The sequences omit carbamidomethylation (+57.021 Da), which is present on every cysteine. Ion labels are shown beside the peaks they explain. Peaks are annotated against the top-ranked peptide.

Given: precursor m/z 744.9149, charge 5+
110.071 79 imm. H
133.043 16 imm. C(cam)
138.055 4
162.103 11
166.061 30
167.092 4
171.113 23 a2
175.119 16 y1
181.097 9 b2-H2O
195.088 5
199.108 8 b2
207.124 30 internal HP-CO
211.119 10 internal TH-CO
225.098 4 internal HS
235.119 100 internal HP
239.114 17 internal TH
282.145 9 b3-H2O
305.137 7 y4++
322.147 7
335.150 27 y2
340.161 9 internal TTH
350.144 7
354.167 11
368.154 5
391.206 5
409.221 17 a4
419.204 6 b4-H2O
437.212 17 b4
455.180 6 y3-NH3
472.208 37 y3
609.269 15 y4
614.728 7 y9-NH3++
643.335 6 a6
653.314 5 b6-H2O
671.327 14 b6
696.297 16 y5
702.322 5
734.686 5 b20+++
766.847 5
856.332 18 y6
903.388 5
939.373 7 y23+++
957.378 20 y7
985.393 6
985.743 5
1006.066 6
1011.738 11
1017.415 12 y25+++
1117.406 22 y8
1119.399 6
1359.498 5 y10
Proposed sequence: PTTHPHPHSSSRPQSHTSNQCNQCTCSHHCR, probability 0.90
Modifications: only the fixed ones; Elemental formula: C145H222N58O51S4; Error: -1.7 ppm; Share of listed intensity explained: 82%; Cleavages seen: 14 of 30; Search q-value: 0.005; Protein: Nuclear transition protein 2 (Tnp2, P11378); Organism: Mus musculus; Measured neutral mass: 3719.538 Da; Peptide ends: one end was not made by the enzyme; Stretches of unproven order: P1-T2, T3-H4, P5-H6, P7-H8, S9-Q20, N22-Q23

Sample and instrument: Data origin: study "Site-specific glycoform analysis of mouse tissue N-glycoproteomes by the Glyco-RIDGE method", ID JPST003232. The sample was taken from Mus musculus. Experimental condition: material: testis. Digestion protease: trypsin. Analysis was carried out on LTQ Orbitrap Velos.